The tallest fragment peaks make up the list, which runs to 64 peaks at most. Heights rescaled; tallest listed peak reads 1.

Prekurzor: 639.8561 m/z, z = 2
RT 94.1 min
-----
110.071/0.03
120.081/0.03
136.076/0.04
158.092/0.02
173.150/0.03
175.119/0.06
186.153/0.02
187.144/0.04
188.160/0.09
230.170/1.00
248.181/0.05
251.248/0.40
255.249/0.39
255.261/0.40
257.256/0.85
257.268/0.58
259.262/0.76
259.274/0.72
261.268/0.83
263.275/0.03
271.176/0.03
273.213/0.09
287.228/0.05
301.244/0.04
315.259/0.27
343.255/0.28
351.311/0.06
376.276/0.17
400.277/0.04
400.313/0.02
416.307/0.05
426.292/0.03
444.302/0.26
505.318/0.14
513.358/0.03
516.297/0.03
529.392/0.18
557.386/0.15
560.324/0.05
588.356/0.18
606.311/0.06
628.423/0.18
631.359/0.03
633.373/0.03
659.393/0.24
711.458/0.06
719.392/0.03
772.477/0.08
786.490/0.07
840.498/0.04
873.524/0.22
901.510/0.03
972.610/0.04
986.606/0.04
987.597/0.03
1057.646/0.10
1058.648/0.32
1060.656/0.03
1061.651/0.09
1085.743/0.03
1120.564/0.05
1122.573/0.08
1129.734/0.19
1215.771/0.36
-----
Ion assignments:
mz,ion
158.092,y1-NH3
175.119,y1
230.170,intact tag
271.176,y2-NH3
273.213,a1
560.324,y6
606.311,b4
719.392,b5
Putative IDs: {"(tmt)-ASSMLSAGGIR": "highly likely, 90%"}
Formula: C50[13C]4H96N15[15N]O17S | Calculated mass: 1277.6965 Da | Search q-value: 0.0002 | From protein: FAD-dependent oxidoreductase domain-containing protein 1 (MGAL_10B010028, A0A8B6H1U6) | Residues: 142-152 | Organism: Mytilus galloprovincialis

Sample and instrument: The sample was taken from Mytilus galloprovincialis. Sample conditions: material: oocytes; multiplexed conditions: seawater control, DMSO 1.5 M, ethylene glycol 1.5 M, each cryoprotectant with flash freezing or monitored slow freezing; fraction: 6. The proteins had been digested by trypsin. Tandem mass spectra were obtained on LTQ Orbitrap Elite.